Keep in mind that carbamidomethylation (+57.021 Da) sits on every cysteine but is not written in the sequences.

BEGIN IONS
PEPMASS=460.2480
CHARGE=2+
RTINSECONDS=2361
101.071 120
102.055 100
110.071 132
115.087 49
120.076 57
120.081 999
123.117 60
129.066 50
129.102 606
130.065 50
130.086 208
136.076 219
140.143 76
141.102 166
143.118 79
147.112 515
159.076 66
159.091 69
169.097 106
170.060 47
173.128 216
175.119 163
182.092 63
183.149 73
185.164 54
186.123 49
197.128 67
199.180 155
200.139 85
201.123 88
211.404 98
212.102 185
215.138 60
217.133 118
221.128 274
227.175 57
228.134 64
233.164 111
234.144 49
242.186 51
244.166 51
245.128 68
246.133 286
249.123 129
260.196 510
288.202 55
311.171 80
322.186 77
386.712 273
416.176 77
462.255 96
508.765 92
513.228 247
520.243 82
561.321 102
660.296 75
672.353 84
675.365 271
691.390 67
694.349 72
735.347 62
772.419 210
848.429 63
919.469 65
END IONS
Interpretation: FPNVSDIK (99%)
PTMs: none; Chemical formula: C42H66N10O13; Calculated mass: 918.4811 Da; Precursor mass error: +0.4 ppm; Intensity explained: 50%; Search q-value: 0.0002; Protein: Glycine--tRNA ligase (LOC116287542, A0A6P8H396); Location: 369-376; Measured neutral mass: 918.481 Da
Annotated peaks:
120.081,immonium F
129.102,y1-H2O
130.086,y1-NH3
147.112,y1
217.133,a2
242.186,y2-H2O
245.128,b2
260.196,y2
311.171,int. PNV
386.712,y7²⁺
416.176,int. NVSD
462.255,y4
513.228,int. PNVSD
561.321,y5
660.296,b6
675.365,y6
772.419,y7

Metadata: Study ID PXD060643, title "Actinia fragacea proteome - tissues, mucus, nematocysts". Sample: Actinia fragacea. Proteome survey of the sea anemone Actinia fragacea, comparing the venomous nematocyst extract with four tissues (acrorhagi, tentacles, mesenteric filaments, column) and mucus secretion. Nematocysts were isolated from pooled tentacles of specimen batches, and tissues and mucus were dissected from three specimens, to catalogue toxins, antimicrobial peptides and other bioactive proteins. Sample details: material: nematocysts; extract: SDT buffer protein extract, trypsin digest. Enzyme used for proteolysis: trypsin. The experiment used Q Exactive HF as its mass spectrometer.